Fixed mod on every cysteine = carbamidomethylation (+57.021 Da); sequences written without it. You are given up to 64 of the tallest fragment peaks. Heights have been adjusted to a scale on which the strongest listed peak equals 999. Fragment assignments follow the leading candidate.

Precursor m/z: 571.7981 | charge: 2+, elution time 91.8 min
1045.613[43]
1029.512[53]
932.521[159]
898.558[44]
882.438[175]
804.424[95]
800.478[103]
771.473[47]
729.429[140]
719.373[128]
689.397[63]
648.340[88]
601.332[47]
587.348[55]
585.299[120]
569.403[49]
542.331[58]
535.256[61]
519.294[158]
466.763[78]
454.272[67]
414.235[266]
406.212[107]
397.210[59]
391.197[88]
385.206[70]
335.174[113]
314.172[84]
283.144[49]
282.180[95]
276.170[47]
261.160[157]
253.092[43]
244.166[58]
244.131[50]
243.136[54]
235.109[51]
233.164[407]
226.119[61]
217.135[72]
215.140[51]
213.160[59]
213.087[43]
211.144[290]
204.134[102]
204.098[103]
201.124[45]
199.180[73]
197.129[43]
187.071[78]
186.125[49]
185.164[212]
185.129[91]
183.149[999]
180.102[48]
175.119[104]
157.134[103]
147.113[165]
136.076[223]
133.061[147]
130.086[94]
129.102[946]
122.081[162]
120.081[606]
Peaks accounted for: 147.113: y1 +K, 204.134: y2 +G, 335.174: y3 +M, 406.212: y4 +A, 535.256: y5 +E, 648.340: y6 +L, 719.373: y7 +A, 882.438: y8 +Y, 1029.512: y9 +F, 261.160: b2 +IF, 129.102: y1-H2O, 130.086: y1-NH3, 186.125: y2-H2O, 233.164: a2, 314.172: internal ALE, 385.206: internal ALEA, 120.081: imm F, 136.076: imm Y
Best match: IFYALEAMGK (0.99)
PTMs: none
Formula: C54H83N11O14S
Explained intensity: 42%
Backbone bonds with an ion: 9 of 9
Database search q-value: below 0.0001
Protein: Thiol:disulfide interchange protein (dsbA, Q1LS92)
Protein positions: 98-107
Residues the ladder does not order: none

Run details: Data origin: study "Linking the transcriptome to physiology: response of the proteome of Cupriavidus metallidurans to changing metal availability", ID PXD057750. The biological source of the sample is Cupriavidus metallidurans CH34. Recorded for this sample: medium: Tris-buffered mineral salt medium with sodium gluconate. The peptides come from proteins digested with trypsin. Fragmentation: HCD; instrument: Orbitrap Exploris 480.